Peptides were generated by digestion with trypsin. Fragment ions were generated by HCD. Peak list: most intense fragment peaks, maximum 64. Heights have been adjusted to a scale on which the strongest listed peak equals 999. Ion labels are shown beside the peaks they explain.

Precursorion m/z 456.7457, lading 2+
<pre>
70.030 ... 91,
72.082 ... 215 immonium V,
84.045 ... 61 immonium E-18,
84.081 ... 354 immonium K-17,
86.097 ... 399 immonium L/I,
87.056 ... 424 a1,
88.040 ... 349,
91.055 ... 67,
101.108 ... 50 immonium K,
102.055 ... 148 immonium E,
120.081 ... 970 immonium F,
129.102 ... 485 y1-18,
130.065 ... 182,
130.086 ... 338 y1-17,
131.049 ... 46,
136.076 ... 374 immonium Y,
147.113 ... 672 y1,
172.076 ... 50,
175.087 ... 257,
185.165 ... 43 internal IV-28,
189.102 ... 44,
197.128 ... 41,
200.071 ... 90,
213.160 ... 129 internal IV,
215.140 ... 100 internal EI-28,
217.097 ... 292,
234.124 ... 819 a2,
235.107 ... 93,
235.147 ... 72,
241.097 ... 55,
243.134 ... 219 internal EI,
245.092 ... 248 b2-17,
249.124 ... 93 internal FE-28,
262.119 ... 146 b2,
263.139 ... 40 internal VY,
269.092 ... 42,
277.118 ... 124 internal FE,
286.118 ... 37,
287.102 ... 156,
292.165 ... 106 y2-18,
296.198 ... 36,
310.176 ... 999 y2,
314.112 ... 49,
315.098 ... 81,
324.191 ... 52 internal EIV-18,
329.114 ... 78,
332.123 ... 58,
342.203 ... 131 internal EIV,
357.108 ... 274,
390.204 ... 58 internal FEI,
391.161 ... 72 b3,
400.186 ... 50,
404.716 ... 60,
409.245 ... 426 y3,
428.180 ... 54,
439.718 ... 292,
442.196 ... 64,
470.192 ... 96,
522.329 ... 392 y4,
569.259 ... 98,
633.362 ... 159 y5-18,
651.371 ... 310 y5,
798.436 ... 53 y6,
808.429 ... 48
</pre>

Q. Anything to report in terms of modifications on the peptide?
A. No, none to report.

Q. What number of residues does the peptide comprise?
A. The peptide is 7 residues long.

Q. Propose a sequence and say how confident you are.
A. NFEIVYK
Conf.: confident
Other possibilities: none